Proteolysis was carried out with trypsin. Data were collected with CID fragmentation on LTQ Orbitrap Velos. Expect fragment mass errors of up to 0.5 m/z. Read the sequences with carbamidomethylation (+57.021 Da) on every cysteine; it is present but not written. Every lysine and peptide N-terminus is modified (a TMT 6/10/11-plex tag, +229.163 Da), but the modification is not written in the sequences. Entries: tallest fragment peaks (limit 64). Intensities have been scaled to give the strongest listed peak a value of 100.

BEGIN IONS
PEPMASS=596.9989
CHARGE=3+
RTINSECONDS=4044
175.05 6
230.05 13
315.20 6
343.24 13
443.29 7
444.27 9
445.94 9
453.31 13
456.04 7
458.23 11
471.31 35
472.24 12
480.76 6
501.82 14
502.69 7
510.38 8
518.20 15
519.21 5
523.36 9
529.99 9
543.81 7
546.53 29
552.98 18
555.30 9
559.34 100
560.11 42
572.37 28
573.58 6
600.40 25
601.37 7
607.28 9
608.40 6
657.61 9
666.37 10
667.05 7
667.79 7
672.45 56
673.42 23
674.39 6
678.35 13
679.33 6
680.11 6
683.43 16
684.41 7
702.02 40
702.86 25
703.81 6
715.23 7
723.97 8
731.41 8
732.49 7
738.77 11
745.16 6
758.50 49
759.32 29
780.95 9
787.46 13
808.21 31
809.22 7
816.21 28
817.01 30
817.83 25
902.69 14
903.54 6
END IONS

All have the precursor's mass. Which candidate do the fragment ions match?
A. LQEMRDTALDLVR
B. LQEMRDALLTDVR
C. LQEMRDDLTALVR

C, peptide LQEMRDDLTALVR. The b and y ion matches total 15 for A, 13 for B and 19 for C.

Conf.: 0.99
Fragment ions:
ion	m/z
y1	175.05
y4	458.23
y5	559.34
y6	672.45
y7	787.46
y9^2	529.99
y12^2	723.97
b1	343.24
b2	471.31
b3	600.40
b4	731.41
b5^2	444.27
b6^2	501.82
b9^2	666.37
b10^2	702.02
b11^2	758.50
b12^2	808.21
b2-H2O	453.31
a1	315.20
a3	572.37
b2 13C	472.24
b3 13C	601.37
y6 13C	673.42